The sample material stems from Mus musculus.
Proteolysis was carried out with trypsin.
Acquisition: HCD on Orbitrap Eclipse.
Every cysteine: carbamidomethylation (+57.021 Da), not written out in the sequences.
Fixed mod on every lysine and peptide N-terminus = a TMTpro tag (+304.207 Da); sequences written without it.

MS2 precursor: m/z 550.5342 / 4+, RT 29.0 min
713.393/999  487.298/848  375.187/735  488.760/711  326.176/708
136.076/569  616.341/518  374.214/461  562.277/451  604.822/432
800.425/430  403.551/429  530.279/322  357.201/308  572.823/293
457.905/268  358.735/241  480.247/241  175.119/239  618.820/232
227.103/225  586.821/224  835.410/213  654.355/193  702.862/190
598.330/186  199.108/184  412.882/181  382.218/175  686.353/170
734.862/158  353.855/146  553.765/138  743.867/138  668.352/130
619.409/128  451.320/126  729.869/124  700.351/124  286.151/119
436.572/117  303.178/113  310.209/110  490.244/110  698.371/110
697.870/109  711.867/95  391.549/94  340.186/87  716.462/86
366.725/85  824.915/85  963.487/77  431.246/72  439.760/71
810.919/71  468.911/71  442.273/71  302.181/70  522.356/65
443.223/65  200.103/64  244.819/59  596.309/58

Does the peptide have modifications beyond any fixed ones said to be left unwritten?
Yes. Mods: oxidation on M6.

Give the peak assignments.
y6	713.393
y4	487.298
b6^3	375.187
b5^2	488.760
b5^3	326.176
imm(Y)	136.076
y5	616.341
y3	374.214
b6^2	562.277
y7	800.425
y9-NH3^2	530.279
y6^2	357.201
b5-NH3^2	480.247
y1	175.119
b7^2	618.820
internal-PE	227.103
y5-H2O	598.330
internal-PE-CO	199.108
b7^3	412.882
b9-H2O^2	734.862
b6-NH3^2	553.765
b9^2	743.867
b8^2	700.351
y2-NH3	286.151
y2	303.178
internal-PEL	340.186
b3^2	366.725
y8	963.487
b4^2	431.246
internal-AQ	200.103
b3^3	244.819

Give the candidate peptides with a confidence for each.
RRDEDM[Oxidation]LYSPELAQR (99%)

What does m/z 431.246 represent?
The peak at m/z 431.246 is b4^2: the first 4 residues (RRDE), charge 2+.

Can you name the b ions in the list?
b3, b4, b5, b6, b7, b8 and b9.